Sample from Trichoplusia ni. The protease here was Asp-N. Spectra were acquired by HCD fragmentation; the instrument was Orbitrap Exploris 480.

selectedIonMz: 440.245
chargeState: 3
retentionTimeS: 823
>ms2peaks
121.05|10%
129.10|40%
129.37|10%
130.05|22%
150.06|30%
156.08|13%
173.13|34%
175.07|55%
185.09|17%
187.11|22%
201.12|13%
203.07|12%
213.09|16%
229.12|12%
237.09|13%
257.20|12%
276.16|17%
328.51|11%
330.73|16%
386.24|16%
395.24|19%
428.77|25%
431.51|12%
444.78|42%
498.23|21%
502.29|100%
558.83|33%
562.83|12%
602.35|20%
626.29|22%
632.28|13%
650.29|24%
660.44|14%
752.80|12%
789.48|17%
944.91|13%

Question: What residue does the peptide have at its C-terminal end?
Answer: Glutamate, symbol E.

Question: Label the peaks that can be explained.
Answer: 276.16 = y_2 | 660.44 = y_5 | 330.73 = y_5++ | 789.48 = y_6 | 395.24 = y_6++ | 444.78 = y_7++ | 502.29 = y_8++ | 558.83 = y_9++ | 602.35 = y_10++ | 203.07 = b_2 | 130.05 = y_1-H2O | 386.24 = y_3-H2O | 175.07 = a_2 | 173.13 = internal-SI-CO | 201.12 = internal-SI | 229.12 = internal-ID | 257.20 = internal-KK

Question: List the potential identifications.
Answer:
- DSIDVEKKKKE (prob. 99%)